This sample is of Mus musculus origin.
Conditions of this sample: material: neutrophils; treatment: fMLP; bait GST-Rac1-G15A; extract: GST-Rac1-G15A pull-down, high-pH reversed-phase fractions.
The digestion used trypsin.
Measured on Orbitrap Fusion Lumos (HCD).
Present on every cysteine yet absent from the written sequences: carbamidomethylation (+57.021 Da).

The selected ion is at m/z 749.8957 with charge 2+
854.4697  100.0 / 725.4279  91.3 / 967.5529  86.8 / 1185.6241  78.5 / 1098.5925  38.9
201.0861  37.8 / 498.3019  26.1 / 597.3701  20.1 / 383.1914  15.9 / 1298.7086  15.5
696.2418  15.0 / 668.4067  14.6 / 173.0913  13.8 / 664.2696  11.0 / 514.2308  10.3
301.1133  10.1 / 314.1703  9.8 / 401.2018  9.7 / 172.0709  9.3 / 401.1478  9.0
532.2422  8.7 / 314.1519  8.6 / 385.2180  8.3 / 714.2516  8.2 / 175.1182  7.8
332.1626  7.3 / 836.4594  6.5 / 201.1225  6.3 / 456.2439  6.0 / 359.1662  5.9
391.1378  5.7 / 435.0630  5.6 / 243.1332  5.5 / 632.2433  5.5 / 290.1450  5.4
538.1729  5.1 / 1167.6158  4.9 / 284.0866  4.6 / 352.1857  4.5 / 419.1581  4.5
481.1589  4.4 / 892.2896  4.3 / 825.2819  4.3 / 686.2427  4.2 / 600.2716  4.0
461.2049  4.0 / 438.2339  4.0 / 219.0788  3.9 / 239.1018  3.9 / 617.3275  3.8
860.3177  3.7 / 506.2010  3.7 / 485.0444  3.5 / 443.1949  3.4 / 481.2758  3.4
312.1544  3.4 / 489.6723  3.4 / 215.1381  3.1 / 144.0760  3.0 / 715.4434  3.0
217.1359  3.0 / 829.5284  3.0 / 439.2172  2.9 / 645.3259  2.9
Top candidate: AEISMLEGAVLD(-h2o)IR (very likely, 90%)
Modifications: dehydration on D12; Molecular formula: C65H111N17O21S; Precursor mass error: -6.2 ppm; Backbone bonds with an ion: 11 of 13; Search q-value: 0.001; Neutral mass: 1497.777 Da
Explained peaks:
| m/z | ion |
|---|---|
| 175.12 | y1 |
| 385.22 | y3 |
| 498.30 | y4 |
| 597.37 | y5 |
| 668.41 | y6 |
| 725.43 | y7 |
| 854.47 | y8 |
| 967.55 | y9 |
| 1098.59 | y10 |
| 1185.62 | y11 |
| 1298.71 | y12 |
| 201.09 | b2 |
| 314.17 | b3 |
| 401.20 | b4 |
| 532.24 | b5 |
| 645.33 | b6 |
| 481.28 | y4-NH3 |
| 836.46 | y8-H2O |
| 1167.62 | y11-H2O |
| 383.19 | b4-H2O |
| 514.23 | b5-H2O |
| 173.09 | a2 |
| 617.33 | a6 |
| 201.12 | int(IS) |
| 215.14 | int(EI-CO) |
| 219.08 | int(SM) |
| 243.13 | int(EI) |
| 314.15 | int(ISM-H2O) |
| 332.16 | int(ISM) |
| 461.20 | int(EISM) |